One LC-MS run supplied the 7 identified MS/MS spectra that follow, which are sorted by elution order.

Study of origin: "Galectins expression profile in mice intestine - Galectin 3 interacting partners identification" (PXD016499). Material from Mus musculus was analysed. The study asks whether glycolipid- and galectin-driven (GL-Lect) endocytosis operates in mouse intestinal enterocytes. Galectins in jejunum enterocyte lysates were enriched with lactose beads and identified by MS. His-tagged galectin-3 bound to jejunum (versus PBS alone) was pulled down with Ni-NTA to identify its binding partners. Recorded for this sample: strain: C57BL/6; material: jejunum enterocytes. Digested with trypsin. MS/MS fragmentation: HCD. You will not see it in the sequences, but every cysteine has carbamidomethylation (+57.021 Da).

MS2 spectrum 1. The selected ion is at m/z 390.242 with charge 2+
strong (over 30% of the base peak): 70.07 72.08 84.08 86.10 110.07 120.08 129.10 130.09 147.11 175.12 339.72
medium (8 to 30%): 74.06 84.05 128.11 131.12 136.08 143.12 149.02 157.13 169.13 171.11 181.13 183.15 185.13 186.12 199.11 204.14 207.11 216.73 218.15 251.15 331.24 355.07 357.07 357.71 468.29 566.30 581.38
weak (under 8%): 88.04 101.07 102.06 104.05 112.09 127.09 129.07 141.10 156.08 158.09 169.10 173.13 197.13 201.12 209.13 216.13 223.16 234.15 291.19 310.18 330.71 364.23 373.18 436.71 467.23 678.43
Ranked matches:
- TPLHLAK | 0.99
Monoisotopic mass: 778.4701 Da | Matched intensity: 58% | Source protein: Ankyrin repeat domain-containing protein 54 (Ankrd54, Q91WK7) | Organism: Mus musculus | Neutral mass: 778.469 Da | Order not fixed by the main ion series: none
Peaks accounted for:
imm(P)	70.07
a1	74.06
imm(K-NH3)	84.08
imm(L/I)	86.10
imm(H)	110.07
y1-H2O	129.10
y1-NH3	130.09
y1	147.11
int LA-CO	157.13
a2	171.11
int LA	185.13
b2	199.11
y2-NH3	201.12
y2	218.15
int LH-CO	223.16
int LH	251.15
y5(2+)	291.19
y3	331.24
y6(2+)	339.72
int LHL	364.23
y4	468.29
y5	581.38
y6	678.43

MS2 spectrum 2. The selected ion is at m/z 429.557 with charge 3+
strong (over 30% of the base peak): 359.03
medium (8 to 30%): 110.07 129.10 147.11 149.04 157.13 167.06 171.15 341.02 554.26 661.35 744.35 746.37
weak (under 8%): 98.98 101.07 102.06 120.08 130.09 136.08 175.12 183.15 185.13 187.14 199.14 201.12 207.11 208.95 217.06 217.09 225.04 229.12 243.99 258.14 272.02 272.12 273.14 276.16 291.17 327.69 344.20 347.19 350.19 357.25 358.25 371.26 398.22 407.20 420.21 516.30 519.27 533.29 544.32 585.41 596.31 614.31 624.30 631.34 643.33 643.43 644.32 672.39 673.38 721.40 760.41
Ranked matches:
- EAHKAPVFMEK | 0.90
Monoisotopic mass: 1285.6489 Da | Matched intensity: 18% | Neutral mass: 1285.649 Da | Order not fixed by the main ion series: E1-V7
Peaks accounted for:
a1	102.06
imm(H)	110.07
imm(F)	120.08
y1-H2O	129.10
y1-NH3	130.09
y1	147.11
y2-H2O	258.14
y2	276.16
y3	407.20
b5-H2O	519.27
y4	554.26

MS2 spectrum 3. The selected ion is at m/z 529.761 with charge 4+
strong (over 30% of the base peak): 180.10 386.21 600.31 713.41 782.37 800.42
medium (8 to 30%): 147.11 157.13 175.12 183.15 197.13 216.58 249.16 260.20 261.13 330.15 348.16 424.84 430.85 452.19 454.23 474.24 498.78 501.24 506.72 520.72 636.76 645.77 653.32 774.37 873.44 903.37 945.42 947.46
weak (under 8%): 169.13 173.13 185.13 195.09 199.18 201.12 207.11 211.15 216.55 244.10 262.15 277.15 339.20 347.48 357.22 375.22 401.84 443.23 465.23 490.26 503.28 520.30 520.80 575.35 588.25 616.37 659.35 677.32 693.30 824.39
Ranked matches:
- HGEQHEGQHYSIPLQDLK | 0.99
Monoisotopic mass: 2115.0134 Da | Matched intensity: 26% | Source protein: Small ribosomal subunit protein mS29 (Dap3, Q9ER88) | Organism: Mus musculus | Neutral mass: 2115.015 Da | Order not fixed by the main ion series: H1-G2, E3-Q4, H5-Q8
Peaks accounted for:
y1	147.11
b2	195.09
y2	260.20
int PLQ	339.20
b9(3+)	347.48
y6(2+)	357.22
y3	375.22
b10(3+)	401.84
b11(3+)	430.85
b4	452.19
int PLQD	454.23
y4	503.28
b9(2+)	520.72
y5	616.37
b11-H2O(2+)	636.76
b11(2+)	645.77
b12-H2O(2+)	693.30
y6	713.41
b8	903.37

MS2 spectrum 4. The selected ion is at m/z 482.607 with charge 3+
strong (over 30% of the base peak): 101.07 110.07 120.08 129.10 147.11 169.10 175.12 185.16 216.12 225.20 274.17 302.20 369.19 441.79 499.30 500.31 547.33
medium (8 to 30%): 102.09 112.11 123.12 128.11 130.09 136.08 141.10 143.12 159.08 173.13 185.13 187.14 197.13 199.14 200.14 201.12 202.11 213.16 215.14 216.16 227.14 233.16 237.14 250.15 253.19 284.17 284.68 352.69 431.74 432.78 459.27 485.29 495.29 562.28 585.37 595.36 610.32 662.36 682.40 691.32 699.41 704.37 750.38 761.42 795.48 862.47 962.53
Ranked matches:
- GSQVLVTVDPKFR | 0.90
Monoisotopic mass: 1444.8038 Da | Matched intensity: 17% | Source protein: Pyruvate kinase PKLR (Pklr, P53657) | Organism: Mus musculus | Neutral mass: 1444.799 Da | Order not fixed by the main ion series: G1-V6, P10-F12
Peaks accounted for:
imm(Q)	101.07
imm(F)	120.08
y1	175.12
y4(2+)	274.17
y7(2+)	431.74
y4	547.33
y5	662.36
y6	761.42
y7	862.47

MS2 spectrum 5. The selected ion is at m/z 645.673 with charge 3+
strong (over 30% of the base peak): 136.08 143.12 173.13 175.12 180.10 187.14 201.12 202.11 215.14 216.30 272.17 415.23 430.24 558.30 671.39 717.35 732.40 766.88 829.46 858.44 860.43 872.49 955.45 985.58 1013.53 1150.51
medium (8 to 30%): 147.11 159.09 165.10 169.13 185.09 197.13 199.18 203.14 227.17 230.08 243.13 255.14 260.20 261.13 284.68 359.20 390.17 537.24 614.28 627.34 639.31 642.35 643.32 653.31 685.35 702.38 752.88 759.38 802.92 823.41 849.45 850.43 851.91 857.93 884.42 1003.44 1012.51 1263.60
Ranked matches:
- IM(+15.99)EFIKENHFQVLSLA | 0.90
Monoisotopic mass: 1933.9972 Da | Matched intensity: 14% | Source protein: GTPase IMAP family member GIMD1 (Gimd1, E9PW74) | Organism: Mus musculus | Neutral mass: 1933.997 Da | Order not fixed by the main ion series: I1-M2, I5-F10, L13-S14, L15-A16
Peaks accounted for:
b2-CH4SO	197.13
y2	203.14
b2	261.13
b3	390.17
b4	537.24
b10(2+)	653.31
b11(2+)	717.35
b12(2+)	766.88
b14-H2O(2+)	857.93
b14-H2O(2+) isotope	858.44

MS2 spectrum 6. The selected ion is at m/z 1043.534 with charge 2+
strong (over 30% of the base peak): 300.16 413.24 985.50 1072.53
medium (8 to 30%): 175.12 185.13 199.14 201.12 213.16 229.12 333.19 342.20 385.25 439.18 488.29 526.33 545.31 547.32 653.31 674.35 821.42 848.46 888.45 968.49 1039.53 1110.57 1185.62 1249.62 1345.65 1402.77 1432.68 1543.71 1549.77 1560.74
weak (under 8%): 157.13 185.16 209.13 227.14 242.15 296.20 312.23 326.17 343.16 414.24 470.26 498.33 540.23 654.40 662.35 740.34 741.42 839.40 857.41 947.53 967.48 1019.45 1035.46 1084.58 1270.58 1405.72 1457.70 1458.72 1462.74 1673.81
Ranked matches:
- AIDLLQSCLSPPEDTLWK | 0.99
Monoisotopic mass: 2085.0452 Da | Matched intensity: 60% | Source protein: Epidermal growth factor receptor kinase substrate 8-like protein 3 (Eps8l3, Q91WL0) | Organism: Mus musculus | Neutral mass: 2085.053 Da | Order not fixed by the main ion series: A1-I2, P12-E13, T15-L16, W17-K18
Peaks accounted for:
a2	157.13
b2	185.13
int LS	201.12
int ID	229.12
int LQ	242.15
b3	300.16
y2	333.19
int IDL	342.20
a4	385.25
b4	413.24
int PPED	439.18
int DLLQ	470.26
a5	498.33
b5	526.33
y4	547.32
int PPEDTL	653.31
y5	662.35
y7	888.45
y8-H2O	967.48
y8	985.50
y9	1072.53
y10	1185.62
y11	1345.65
y12	1432.68
y13-NH3	1543.71
y13	1560.74
y14	1673.81

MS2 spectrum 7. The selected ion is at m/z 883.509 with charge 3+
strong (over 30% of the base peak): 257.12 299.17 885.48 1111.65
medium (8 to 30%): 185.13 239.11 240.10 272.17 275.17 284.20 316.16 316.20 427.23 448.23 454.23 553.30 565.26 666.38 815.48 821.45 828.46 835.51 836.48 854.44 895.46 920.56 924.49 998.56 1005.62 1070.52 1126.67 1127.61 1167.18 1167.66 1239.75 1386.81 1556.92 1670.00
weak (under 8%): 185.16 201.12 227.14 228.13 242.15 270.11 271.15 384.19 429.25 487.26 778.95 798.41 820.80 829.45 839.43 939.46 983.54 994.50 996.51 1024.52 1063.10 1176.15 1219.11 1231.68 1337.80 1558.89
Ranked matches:
- AVQQPDGLAVLGIFLKIGPASQGLQK | 0.99
Monoisotopic mass: 2647.5061 Da | Matched intensity: 60% | Source protein: Carbonic anhydrase 2 (Ca2, P00920) | Organism: Mus musculus | Neutral mass: 2647.505 Da | Order not fixed by the main ion series: A1-Q3, P5-D6, G7-L8, A9-V10, G12-I13, P19-L24, Q25-K26
Peaks accounted for:
int LA	185.13
int VQ	228.13
int LQ	242.15
int QQ	257.12
int PDG	270.11
y2	275.17
int LAV	284.20
b3	299.17
int PASQ	384.19
b4	427.23
int PDGLA	454.23
int PDGLAV	553.30
y15(2+)	778.95
y8	828.46
y16(2+)	835.51
y9	885.48
y18(2+)	920.56
y10	998.56
y20(2+)	1005.62
y22(2+)	1111.65
y11	1126.67
y23-NH3(2+)	1167.18
y12	1239.75
y13	1386.81
y15	1556.92
y16	1670.00